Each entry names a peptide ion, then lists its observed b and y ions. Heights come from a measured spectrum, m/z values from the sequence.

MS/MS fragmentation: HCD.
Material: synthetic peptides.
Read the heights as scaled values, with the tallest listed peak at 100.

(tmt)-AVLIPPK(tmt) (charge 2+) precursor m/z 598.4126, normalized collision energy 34
301.207  15.00 = b1
376.276  27.00 = y1
400.276  23.00 = b2
473.328  11.00 = y2
513.360  50.00 = b3
570.381  100.00 = y3
626.444  56.01 = b4
683.465  10.00 = y4
796.549  3.00 = y5
895.618  2.00 = y6

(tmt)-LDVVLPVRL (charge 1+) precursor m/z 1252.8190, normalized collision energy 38
288.203  3.00 = y2
343.254  9.00 = b1
458.281  77.00 = b2
484.324  21.00 = y4
557.350  70.02 = b3
597.408  7.00 = y5
656.418  100.00 = b4
696.477  5.00 = y6
769.502  68.02 = b5
795.545  62.99 = y7
866.555  4.00 = b6
910.572  4.00 = y8
965.623  5.00 = b7
1121.724  5.00 = b8

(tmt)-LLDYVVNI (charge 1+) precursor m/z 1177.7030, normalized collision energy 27
343.254  12.00 = b1
345.213  1.00 = y3
456.338  18.99 = b2
571.365  64.99 = b3
734.429  52.00 = b4
833.497  100.00 = b5
932.565  79.98 = b6
1046.608  33.01 = b7

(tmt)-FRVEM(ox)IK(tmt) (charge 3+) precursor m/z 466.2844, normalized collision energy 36
245.184  3.00 = y2++
267.173  26.00 = b2++
316.708  3.00 = b3++
376.276  100.00 = y1
377.239  6.00 = b1
381.229  39.99 = b4++
454.747  3.00 = b5++
489.360  49.00 = y2
510.807  3.00 = y6++
533.340  2.00 = b2
632.408  1.00 = b3
636.395  5.00 = y3
761.451  5.00 = b4
765.438  2.00 = y4
864.506  1.00 = y5
1020.607  11.00 = y6

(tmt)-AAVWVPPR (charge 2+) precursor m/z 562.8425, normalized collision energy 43
175.119  37.01 = y1
272.172  12.00 = y2
301.207  29.00 = b1
369.224  52.98 = y3
372.244  54.00 = b2
468.293  11.00 = y4
471.313  100.00 = b3
654.372  8.00 = y5
657.392  62.01 = b4
753.441  5.00 = y6
756.461  18.99 = b5
824.478  8.00 = y7

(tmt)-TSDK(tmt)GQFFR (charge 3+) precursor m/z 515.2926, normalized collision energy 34
175.119  89.01 = y1
322.187  6.00 = y2
331.218  9.00 = b1
418.250  4.00 = b2
445.771  15.00 = b4++
469.256  4.00 = y3
474.282  15.00 = b5++
506.301  100.00 = y6++
533.277  52.98 = b3
538.311  91.99 = b6++
563.814  5.00 = y7++
607.330  18.99 = y8++
611.845  73.00 = b7++
654.336  6.00 = y5
685.379  54.98 = b8++

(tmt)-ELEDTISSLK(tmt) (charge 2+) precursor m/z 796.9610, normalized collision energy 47
359.213  100.00 = b1
376.276  37.99 = y1
472.297  23.00 = b2
489.360  12.00 = y2
576.392  11.00 = y3
601.339  24.00 = b3
663.424  17.00 = y4
716.366  74.02 = b4
776.508  4.00 = y5
817.414  22.00 = b5
877.556  3.00 = y6
930.498  4.00 = b6
992.583  2.00 = y7
1017.530  4.00 = b7
1104.562  1.00 = b8

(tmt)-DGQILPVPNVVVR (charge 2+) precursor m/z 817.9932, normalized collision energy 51
175.119  34.01 = y1
274.187  6.00 = y2
345.197  32.01 = b1
373.256  3.00 = y3
402.219  30.00 = b2
472.324  2.00 = y4
530.277  100.00 = b3
643.361  39.99 = b4
683.420  6.00 = y6
756.445  18.01 = b5
782.488  1.00 = y7
853.498  2.00 = b6
879.541  3.00 = y8
952.567  2.00 = b7

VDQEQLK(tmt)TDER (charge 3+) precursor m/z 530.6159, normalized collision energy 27
175.119  22.00 = y1
215.103  22.00 = b2
304.162  36.01 = y2
343.161  9.00 = b3
419.188  6.00 = y3
439.251  27.00 = y5++
495.793  48.00 = y6++
520.236  22.00 = y4
559.822  49.00 = y7++
624.343  66.02 = y8++
688.373  68.02 = y9++
745.886  100.00 = y10++